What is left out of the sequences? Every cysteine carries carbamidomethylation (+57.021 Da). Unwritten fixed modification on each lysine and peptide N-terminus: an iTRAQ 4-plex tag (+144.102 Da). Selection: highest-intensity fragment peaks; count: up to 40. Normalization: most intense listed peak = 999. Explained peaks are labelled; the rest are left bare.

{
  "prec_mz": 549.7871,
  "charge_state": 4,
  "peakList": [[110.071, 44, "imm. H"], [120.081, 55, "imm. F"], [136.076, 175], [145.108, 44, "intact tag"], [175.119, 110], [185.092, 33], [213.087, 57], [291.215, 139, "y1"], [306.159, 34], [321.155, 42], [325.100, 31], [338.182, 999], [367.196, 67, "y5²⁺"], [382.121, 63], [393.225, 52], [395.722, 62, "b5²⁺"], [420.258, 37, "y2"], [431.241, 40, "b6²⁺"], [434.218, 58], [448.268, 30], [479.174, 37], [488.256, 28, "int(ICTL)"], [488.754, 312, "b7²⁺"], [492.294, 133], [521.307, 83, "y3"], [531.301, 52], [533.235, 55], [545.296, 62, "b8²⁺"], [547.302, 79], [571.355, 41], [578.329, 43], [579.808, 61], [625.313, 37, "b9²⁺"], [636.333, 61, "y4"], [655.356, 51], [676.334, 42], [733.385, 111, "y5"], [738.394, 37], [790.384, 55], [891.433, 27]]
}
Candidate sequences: {"LFTFHADICTLPDTEK": "99%"}
Modified residues: only the fixed ones
Precursor error: +0.8 ppm
Matched intensity: 33%
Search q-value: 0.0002
Organism: Bos taurus
Measured neutral mass: 2195.119 Da
Order taken from the database: L1-H5, T10-L11

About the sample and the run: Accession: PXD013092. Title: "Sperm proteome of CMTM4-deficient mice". Source organism: Mus musculus. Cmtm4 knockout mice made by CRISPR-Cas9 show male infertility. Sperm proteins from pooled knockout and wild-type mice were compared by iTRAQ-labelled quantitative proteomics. Experimental condition: material: sperm; itraq mix: Cmtm4 knockout and wild type. Enzyme: trypsin. Mass spectrometer used: Q Exactive.